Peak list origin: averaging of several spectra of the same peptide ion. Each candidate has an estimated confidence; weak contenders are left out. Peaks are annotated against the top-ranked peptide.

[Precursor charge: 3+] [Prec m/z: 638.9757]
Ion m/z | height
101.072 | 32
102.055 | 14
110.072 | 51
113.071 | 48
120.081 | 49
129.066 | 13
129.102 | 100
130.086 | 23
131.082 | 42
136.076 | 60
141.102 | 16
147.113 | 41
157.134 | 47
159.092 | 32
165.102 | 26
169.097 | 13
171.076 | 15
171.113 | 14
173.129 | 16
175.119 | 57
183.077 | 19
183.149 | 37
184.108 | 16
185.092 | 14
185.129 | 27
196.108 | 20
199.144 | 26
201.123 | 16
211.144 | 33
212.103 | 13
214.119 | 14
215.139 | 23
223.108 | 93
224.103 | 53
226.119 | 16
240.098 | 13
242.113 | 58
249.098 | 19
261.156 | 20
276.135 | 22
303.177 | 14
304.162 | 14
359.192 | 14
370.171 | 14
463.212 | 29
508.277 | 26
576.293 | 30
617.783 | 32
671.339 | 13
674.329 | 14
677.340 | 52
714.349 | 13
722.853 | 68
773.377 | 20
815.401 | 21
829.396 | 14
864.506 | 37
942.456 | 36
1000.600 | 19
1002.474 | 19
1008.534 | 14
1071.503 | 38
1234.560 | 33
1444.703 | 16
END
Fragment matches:
y1+ +R 175.119
y3+ +GA 303.177
y4+ +C(cam) 463.212
y5+ +L 576.293
y6+ +T 677.340
y8+ +QH 942.456
y9+ +E 1071.503
y10+ +Y 1234.560
y10++ 617.783
y11++ +L 674.329
y12+ +P 1444.703
y12++ 722.853
y13++ +T 773.377
b2+ +(ac)-AQ 242.113
b3+ +Q 370.171
b2-H2O+ 224.103
a2+ 214.119
immonium Q 101.072
immonium E 102.055
immonium H 110.072
immonium Y 136.076
Candidate peptides: {"(ac)-AQQTPLYEQHTLC(cam)GAR": 0.99}
Modified residues: acetylation on the N-terminus and carbamidomethylation on C13
Chemical formula: C81H127N25O27S
Calculated mass: 1913.9054 Da
Matched intensity: 39%
Backbone bonds with an ion: 12 of 15
Protein match: Aminomethyltransferase (gcvT, P27248)
Location: 2-17
Species: Escherichia coli

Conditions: Sample organism: Escherichia coli. The experiment used HCD for fragmentation.